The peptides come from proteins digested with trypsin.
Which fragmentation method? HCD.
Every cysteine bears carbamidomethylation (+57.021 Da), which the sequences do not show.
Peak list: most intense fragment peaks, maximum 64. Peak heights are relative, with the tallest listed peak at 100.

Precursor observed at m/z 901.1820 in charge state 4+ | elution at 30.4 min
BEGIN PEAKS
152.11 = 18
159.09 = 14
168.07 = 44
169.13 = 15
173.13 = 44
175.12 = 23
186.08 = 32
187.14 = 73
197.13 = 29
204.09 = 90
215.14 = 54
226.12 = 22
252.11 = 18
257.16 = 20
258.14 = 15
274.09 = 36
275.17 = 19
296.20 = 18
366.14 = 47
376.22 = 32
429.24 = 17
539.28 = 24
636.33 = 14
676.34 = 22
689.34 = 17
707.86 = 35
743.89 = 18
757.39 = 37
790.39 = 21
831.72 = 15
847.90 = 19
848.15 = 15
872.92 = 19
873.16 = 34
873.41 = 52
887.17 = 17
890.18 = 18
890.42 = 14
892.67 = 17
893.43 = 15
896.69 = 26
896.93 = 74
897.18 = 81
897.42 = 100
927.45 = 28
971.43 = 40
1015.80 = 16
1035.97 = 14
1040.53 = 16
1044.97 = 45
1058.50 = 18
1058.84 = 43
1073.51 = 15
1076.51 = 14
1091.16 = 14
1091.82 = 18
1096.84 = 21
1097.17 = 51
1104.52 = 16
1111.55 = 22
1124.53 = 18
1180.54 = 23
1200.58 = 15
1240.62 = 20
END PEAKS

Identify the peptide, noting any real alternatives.
1. LTVDKSRWQEGNVFSCSVMHEALHNHYTQK [firm, 99%]

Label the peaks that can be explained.
y2 +QK: 275.17
y3 +T: 376.22
y4 +Y: 539.28
y5 +H: 676.34
y5^3+: 226.12
y6 +N: 790.39
y7 +H: 927.45
y8 +L: 1040.53
y9 +A: 1111.55
y10 +E: 1240.62
y11^2+ +H: 689.34
y14^2+ +SVM: 847.90
y16^2+ +SC: 971.43
y17^2+ +F: 1044.97
y25^3+: 1015.80
y26^3+ +K: 1058.50
y27^3+ +D: 1096.84
y29^4+ +TV: 872.92
b2 +LT: 215.14
b4 +VD: 429.24
b12^2+: 707.86
b13^2+ +V: 757.39
y2-18: 257.16
y2-17: 258.14
y17-18^2+: 1035.97
b2-18: 197.13
b3-18: 296.20
b19-17^2+: 1104.52
a2: 187.14
precursor-18^4+: 896.69
precursor-17^4+: 896.93
internal-HN: 252.11
Imm-W: 159.09
y29^4+ M+1: 873.16
y29^4+ M+2: 873.41
precursor-17^4+ M+1: 897.18
precursor-17^4+ M+2: 897.42
y26^3+ M+1: 1058.84
y27^3+ M+1: 1097.17